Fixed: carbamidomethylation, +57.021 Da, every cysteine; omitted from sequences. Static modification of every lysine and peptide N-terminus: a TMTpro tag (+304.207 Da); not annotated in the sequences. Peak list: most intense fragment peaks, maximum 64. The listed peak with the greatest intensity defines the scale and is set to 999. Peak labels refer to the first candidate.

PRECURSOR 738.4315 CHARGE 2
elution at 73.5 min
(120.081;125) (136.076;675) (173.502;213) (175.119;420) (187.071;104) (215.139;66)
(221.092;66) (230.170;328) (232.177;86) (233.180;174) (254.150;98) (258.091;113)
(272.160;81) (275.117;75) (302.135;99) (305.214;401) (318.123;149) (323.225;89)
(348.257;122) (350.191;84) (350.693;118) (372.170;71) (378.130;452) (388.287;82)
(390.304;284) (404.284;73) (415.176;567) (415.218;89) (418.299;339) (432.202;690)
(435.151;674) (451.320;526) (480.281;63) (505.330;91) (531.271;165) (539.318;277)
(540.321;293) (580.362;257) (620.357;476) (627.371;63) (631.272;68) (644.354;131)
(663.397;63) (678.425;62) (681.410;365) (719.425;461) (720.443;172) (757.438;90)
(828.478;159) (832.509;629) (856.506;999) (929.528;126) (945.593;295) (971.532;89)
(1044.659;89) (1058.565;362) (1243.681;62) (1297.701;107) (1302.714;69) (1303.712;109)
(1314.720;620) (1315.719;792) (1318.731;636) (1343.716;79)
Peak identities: 175.119 [y1 +R]; 432.202 [y3 +PC]; 531.271 [y4 +V]; 644.354 [y5 +L]; 757.438 [y6 +L]; 856.506 [y7 +V]; 971.532 [y8 +D]; 1058.565 [y9 +S]; 418.299 [b1 +I]; 505.330 [b2 +S]; 620.357 [b3 +D]; 719.425 [b4 +V]; 832.509 [b5 +L]; 945.593 [b6 +L]; 1044.659 [b7 +V]; 318.123 [y2-NH3]; 415.176 [y3-NH3]; 390.304 [a1]; 302.135 [int SDV]; 415.218 [int SDVL]; 305.214 [tag ion]
Best hit: ISDVLLVPCR
Conf.: 99%
Modified residues: only the fixed ones
Chemical formula: C59[13C]7H115N15[15N]2O18S
Precursor mass error: -1.2 ppm
Explained intensity: 44%
Cleavages seen: 8 of 9
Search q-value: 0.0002
Observed mass: 1474.848 Da
Residues whose order the peaks leave open: P8-C9

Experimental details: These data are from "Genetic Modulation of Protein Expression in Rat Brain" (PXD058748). Organism of origin: Rattus norvegicus. Sample conditions: material: whole brain. Cleaved with trypsin. Data were collected with HCD fragmentation on Orbitrap Fusion.